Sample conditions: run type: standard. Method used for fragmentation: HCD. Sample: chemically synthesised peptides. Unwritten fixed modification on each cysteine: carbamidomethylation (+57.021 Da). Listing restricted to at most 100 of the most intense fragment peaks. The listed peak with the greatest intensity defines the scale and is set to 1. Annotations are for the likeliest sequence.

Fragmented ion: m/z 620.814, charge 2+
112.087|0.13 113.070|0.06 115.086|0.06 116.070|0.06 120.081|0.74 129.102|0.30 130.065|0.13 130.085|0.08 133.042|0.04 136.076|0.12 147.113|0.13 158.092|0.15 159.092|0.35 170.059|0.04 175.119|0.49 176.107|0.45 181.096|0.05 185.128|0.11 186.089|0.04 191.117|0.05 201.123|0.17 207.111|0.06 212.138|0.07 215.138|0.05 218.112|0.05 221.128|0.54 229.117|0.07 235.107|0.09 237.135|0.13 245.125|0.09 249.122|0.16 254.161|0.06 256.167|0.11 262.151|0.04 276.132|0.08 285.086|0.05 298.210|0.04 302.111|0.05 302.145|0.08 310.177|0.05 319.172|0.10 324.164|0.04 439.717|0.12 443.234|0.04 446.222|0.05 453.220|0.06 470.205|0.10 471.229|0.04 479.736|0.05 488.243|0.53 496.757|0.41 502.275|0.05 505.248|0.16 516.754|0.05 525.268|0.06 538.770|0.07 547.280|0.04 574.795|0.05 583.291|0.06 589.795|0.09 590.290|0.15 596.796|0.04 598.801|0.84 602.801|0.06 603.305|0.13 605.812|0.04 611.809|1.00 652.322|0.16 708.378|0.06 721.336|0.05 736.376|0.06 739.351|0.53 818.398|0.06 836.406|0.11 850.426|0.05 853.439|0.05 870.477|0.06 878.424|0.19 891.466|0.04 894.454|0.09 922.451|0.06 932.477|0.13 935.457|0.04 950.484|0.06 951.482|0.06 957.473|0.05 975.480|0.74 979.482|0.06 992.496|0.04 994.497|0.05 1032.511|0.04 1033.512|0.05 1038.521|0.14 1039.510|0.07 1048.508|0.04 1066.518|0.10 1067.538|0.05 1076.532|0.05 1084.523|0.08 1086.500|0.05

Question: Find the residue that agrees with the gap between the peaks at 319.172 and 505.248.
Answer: The distance between the peaks is 186.076, which fits the residue mass of tryptophan (W), 186.079.

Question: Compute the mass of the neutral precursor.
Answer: Applying (m/z − 1.00728) × 2 yields 1239.613 Da.

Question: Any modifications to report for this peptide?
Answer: No, none.

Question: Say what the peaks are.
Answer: y1 +R at 175.12 | y2 +S at 262.15 | y3 +G at 319.17 | y4 +W at 505.25 | y5 +F at 652.32 | y6 +S at 739.35 | y8 +PR at 992.50 | y8²⁺ at 496.76 | y9²⁺ +T at 547.28 | b2 +FT at 249.12 | b4 +PR at 502.28 | b6 +SF at 736.38 | b7 +W at 922.45 | b8 +G at 979.48 | b9 +S at 1066.52 | y1-NH3 at 158.09 | y2-NH3 at 245.13 | y3-NH3 at 302.15 | y6-H2O at 721.34 | y7-NH3 at 878.42 | y7-NH3²⁺ at 439.72 | y8-NH3 at 975.48 | y8-NH3²⁺ at 488.24 | y9-NH3 at 1076.53 | y9-NH3²⁺ at 538.77 | b7-NH3²⁺ at 453.22 | b9-H2O at 1048.51 | a2 at 221.13 | a6 at 708.38 | a8 at 951.48 | a9 at 1038.52 | precursor-H2O²⁺ at 611.81 | internal SF-CO at 207.11 | internal SF at 235.11 | internal PR at 254.16 | imm(R-NH3) at 112.09 | imm(F) at 120.08 | imm(W) at 159.09

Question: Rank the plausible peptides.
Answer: FTPRSFWGSR [99%]

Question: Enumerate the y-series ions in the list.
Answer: y1, y2, y3, y4, y5, y6, y8 and y9.

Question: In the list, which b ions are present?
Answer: b2, b4, b6, b7, b8 and b9.

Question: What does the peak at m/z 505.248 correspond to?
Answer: The signal at m/z 505.248 corresponds to y4, namely the last 4 residues (WGSR), charge 1+.

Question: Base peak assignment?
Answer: Ion: precursor-H2O²⁺. m/z: 611.809. Corresponds to the whole peptide after loss of water.